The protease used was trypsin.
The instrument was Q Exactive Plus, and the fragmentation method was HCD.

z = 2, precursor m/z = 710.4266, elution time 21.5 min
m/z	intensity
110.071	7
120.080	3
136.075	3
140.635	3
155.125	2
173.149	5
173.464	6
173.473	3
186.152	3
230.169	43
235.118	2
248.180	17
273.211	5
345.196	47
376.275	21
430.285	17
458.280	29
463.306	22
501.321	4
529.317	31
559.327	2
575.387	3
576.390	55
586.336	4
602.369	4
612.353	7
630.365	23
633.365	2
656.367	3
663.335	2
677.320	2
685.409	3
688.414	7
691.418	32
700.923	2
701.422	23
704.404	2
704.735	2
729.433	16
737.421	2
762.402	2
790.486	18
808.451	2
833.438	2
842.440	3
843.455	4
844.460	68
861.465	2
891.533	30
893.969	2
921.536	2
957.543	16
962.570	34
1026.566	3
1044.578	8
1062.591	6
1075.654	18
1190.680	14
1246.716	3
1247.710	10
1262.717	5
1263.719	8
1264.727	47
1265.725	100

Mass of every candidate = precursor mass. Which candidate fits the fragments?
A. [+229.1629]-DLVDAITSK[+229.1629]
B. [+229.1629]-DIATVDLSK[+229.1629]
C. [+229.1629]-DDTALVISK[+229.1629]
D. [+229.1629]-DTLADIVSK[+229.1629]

B

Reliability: 99%
Identified fragments: tag ion 230.169, b1 345.196, y1 376.275, a2 430.285, b2 458.280, y2 463.306, a3 501.321, b3 529.317, y3 576.390, a4 602.369, b4-H2O 612.353, b4 630.365, y4 691.418, parent-H2O^2 701.422, b5 729.433, y5 790.486, b6 844.460, y6 891.533, b7 957.543, y7 962.570, b8-H2O 1026.566, b8 1044.578, y8 1075.654